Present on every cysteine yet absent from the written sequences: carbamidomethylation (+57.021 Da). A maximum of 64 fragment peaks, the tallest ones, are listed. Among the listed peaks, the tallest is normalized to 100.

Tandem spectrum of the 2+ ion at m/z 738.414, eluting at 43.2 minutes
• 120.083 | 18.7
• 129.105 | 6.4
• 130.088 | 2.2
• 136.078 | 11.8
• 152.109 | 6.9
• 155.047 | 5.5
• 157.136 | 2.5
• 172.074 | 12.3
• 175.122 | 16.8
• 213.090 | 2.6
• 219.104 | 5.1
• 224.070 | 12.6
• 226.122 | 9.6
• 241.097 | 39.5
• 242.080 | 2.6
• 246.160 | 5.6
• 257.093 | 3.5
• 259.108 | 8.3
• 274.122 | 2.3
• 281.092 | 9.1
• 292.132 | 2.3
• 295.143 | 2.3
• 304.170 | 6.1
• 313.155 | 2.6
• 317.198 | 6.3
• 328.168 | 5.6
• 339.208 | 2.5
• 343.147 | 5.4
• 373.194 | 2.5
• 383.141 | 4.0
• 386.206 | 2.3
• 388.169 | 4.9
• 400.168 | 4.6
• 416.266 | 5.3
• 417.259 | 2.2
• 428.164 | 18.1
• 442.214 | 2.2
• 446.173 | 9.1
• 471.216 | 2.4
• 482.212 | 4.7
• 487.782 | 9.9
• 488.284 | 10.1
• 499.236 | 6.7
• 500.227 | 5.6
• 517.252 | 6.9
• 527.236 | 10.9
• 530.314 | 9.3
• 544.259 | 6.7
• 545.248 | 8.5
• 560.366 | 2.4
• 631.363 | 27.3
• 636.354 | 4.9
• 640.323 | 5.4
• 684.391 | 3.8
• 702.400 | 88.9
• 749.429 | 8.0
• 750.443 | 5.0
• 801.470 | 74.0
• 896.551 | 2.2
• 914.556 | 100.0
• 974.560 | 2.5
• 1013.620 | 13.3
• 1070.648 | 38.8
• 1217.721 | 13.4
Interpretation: NGSFGVLVATNVAAR
Est. probability: 90%
Chemical formula: C64H106N20O20
Calculated mass: 1474.7892 Da
Measured neutral mass: 1474.813 Da
Stretches of unproven order: N1-G2
Peak annotations:
• 120.083 | 18.7 immonium F
• 129.105 | 6.4 ?
• 130.088 | 2.2 ?
• 136.078 | 11.8 ?
• 152.109 | 6.9 ?
• 155.047 | 5.5 b_2-NH3
• 157.136 | 2.5 ?
• 172.074 | 12.3 b_2
• 175.122 | 16.8 y_1
• 213.090 | 2.6 ?
• 219.104 | 5.1 ?
• 224.070 | 12.6 ?
• 226.122 | 9.6 ?
• 241.097 | 39.5 b_3-H2O
• 242.080 | 2.6 b_3-NH3
• 246.160 | 5.6 y_2
• 257.093 | 3.5 ?
• 259.108 | 8.3 b_3
• 274.122 | 2.3 GSF-H2O internal
• 281.092 | 9.1 ?
• 292.132 | 2.3 GSF internal
• 295.143 | 2.3 ?
• 304.170 | 6.1 FGV internal
• 313.155 | 2.6 ?
• 317.198 | 6.3 y_3
• 328.168 | 5.6 ?
• 339.208 | 2.5 ?
• 343.147 | 5.4 ?
• 373.194 | 2.5 ?
• 383.141 | 4.0 ?
• 386.206 | 2.3 VATN internal
• 388.169 | 4.9 b_4-H2O
• 400.168 | 4.6 ?
• 416.266 | 5.3 y_4
• 417.259 | 2.2 FGVL internal
• 428.164 | 18.1 ?
• 442.214 | 2.2 ?
• 446.173 | 9.1 b_5-NH3
• 471.216 | 2.4 ?
• 482.212 | 4.7 ?
• 487.782 | 9.9 ?
• 488.284 | 10.1 ?
• 499.236 | 6.7 ?
• 500.227 | 5.6 ?
• 517.252 | 6.9 ?
• 527.236 | 10.9 ?
• 530.314 | 9.3 y_5
• 544.259 | 6.7 b_6-H2O
• 545.248 | 8.5 b_6-NH3
• 560.366 | 2.4 ?
• 631.363 | 27.3 y_6
• 636.354 | 4.9 ?
• 640.323 | 5.4 ?
• 684.391 | 3.8 y_7-H2O
• 702.400 | 88.9 y_7
• 749.429 | 8.0 ?
• 750.443 | 5.0 ?
• 801.470 | 74.0 y_8
• 896.551 | 2.2 y_9-H2O
• 914.556 | 100.0 y_9
• 974.560 | 2.5 ?
• 1013.620 | 13.3 y_10
• 1070.648 | 38.8 y_11
• 1217.721 | 13.4 y_12

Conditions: The specimen is from Homo sapiens. Method used for fragmentation: HCD.